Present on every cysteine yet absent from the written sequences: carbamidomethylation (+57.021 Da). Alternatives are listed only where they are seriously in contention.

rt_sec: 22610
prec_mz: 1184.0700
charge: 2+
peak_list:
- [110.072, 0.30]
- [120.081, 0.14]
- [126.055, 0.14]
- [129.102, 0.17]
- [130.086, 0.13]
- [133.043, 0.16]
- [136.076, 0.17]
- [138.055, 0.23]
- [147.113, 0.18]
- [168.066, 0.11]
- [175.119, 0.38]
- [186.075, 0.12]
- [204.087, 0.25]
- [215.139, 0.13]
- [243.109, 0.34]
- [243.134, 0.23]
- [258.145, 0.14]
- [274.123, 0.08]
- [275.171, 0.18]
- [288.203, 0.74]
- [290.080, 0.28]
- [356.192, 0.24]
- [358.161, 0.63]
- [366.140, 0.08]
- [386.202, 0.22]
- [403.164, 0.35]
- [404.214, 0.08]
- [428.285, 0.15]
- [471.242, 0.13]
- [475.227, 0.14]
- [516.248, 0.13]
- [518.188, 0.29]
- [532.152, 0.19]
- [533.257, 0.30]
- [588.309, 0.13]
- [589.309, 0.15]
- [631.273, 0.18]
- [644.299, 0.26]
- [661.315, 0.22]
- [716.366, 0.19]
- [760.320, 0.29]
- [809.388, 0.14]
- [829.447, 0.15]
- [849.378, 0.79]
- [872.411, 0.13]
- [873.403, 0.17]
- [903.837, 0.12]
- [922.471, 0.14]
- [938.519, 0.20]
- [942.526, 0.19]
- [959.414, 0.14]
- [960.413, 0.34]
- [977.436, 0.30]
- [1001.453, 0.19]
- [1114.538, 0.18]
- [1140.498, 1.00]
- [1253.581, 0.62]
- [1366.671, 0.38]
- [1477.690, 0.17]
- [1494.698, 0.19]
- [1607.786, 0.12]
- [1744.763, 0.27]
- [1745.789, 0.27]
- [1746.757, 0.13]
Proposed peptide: LEDLCELQLLYQGMQEEQK
P(correct): 99%
Modifications: only the fixed ones; Chemical formula: C101H163N25O36S2; Error: +5.1 ppm; Bonds covered: 16 of 18; Protein: Coiled-coil domain-containing protein 136 (CCDC136, Q96JN2); Species: Homo sapiens; Order not shown by the fragments: L1-E2, G13-M14
Peak identities: 1140.498 (y9) | 849.378 (y7) | 358.161 (b3) | 1253.581 (y10) | 1366.671 (y11) | 403.164 (LCE internal) | 960.413 (y8-NH3) | 977.436 (y8) | 533.257 (y4) | 760.320 (b6) | 518.188 (EDLC internal) | 290.080 (CE internal) | 243.134 (b2) | 386.202 (y3-H2O) | 661.315 (y5) | 1001.453 (b8) | 1114.538 (b9) | 631.273 (b5) | 147.113 (y1) | 275.171 (y2) | 1477.690 (y12-NH3) | 136.076 (imm(Y)) | 129.102 (y1-H2O) | 873.403 (b7) | 133.043 (imm(C(cam))) | 258.145 (y2-NH3) | 516.248 (LCEL internal) | 471.242 (b4) | 215.139 (a2) | 130.086 (y1-NH3) | 274.123 (LC internal) | 404.214 (y3)

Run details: This sample is of Homo sapiens origin. Experimental condition: material: ejaculated spermatozoa. The protein sample was treated with trypsin for digestion. Fragmentation = HCD.